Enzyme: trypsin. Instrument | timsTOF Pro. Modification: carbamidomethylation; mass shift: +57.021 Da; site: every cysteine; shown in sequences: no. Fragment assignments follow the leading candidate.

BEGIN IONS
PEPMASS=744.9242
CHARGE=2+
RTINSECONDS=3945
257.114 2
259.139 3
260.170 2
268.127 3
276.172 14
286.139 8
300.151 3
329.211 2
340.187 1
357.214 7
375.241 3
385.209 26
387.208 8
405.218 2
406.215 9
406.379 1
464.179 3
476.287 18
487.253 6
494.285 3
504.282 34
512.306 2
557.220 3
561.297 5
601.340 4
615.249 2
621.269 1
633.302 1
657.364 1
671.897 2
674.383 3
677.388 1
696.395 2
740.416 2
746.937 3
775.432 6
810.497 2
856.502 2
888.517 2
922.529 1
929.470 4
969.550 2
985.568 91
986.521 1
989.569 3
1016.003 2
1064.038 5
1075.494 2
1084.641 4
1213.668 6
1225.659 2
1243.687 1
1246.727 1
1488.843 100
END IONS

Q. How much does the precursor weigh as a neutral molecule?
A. 1487.834 Da. Working: subtract the proton mass 1.00728 from the m/z, then multiply by 2.

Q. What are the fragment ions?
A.
b2-NH3: 259.139
b2: 276.172
internal-KEV: 357.214
b3-H2O: 387.208
b3: 405.218
a4: 476.287
b4-NH3: 487.253
b4: 504.282
internal-PITLS: 512.306
y5: 561.297
b5: 601.340
y6-NH3: 657.364
y6: 674.383
b6-H2O: 696.395
y7: 775.432
y8: 888.517
y9: 985.568
y10: 1084.641
y11: 1213.668
b11-H2O: 1225.659
b11: 1243.687
precursor: 1488.843

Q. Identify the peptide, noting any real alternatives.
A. FKEVPITLSLDAR, secure

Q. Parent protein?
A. Outer membrane protein beta-barrel domain-containing protein (SAMN05444388_10248, A0A1M5ICY0), residues 128 to 140.